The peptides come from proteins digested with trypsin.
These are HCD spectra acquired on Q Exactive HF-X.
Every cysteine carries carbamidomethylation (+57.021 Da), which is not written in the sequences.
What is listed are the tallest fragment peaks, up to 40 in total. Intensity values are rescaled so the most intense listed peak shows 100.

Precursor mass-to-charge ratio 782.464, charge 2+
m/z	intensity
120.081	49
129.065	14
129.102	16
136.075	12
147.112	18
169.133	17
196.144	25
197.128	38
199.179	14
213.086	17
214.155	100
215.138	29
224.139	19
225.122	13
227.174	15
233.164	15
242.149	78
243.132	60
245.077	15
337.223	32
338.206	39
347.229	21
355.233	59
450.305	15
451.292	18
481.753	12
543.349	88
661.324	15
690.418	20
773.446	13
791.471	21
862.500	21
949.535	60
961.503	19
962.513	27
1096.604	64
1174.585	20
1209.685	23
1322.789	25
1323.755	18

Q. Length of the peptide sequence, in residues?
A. Length: 14 residues.

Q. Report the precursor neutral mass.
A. A neutral mass of 1562.913 Da follows from (m/z − 1.00728) × 2.

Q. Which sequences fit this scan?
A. QILLFSATFPVTVK (99%)

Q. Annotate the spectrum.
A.
214.155,a2
543.349,y5
242.149,b2
1096.604,y10
949.535,y9
355.233,b3
120.081,imm F
338.206,b3-NH3
197.128,internal PV
337.223,b3-H2O
1209.685,y11
347.229,y3
791.471,y7
862.500,y8
690.418,y6
224.139,b2-H2O
451.292,b4-NH3
147.112,y1
169.133,internal PV-CO
129.102,y1-H2O
450.305,b4-H2O
227.174,internal IL
199.179,internal IL-CO
773.446,b7
225.122,b2-NH3

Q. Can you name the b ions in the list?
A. b2, b3 and b7.

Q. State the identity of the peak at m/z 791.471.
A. The ion at m/z 791.471 is y7, corresponding to the last 7 residues (TFPVTVK), charge 1+.